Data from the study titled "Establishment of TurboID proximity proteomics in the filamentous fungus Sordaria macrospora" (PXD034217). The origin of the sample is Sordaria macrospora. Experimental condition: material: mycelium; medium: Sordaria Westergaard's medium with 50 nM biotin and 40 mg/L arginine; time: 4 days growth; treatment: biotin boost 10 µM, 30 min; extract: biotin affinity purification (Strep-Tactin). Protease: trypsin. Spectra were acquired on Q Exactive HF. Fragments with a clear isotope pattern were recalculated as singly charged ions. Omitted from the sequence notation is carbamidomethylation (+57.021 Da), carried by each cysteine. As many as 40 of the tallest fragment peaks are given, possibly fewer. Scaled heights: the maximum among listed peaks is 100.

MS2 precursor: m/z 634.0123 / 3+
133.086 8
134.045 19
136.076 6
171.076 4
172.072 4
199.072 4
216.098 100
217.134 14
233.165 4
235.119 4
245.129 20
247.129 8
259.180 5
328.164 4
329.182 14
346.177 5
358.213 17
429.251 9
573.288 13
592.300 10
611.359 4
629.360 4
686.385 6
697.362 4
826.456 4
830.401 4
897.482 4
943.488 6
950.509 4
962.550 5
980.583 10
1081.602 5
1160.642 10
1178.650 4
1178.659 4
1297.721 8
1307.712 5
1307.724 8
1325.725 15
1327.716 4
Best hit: TNIPFLASLLTHPTFID
Conf.: 99%
Modifications: none; Matched intensity: 65%; Cleavages seen: 9 of 16; Source protein: Pyruvate carboxylase (SMACR_05967, A0A8S8ZUM7); Termini: one end was not made by the enzyme; Residues the ladder does not order: T1-N2, P4-F5, A7-L9, T11-H12, P13-F15
Peak annotations: 134.05 -> y1 | 199.07 -> b2-17 | 216.10 -> b2 | 217.13 -> int PF-28 | 235.12 -> int HP | 245.13 -> int PF | 247.13 -> y2 | 328.16 -> int PTF-18 | 329.18 -> b3 | 346.18 -> int PTF | 358.21 -> int IPF | 429.25 -> int PFLA | 592.30 -> y5 | 686.39 -> b6 | 826.46 -> b8-18 | 830.40 -> y7 | 943.49 -> y8 | 950.51 -> precursor^2 | 1327.72 -> y12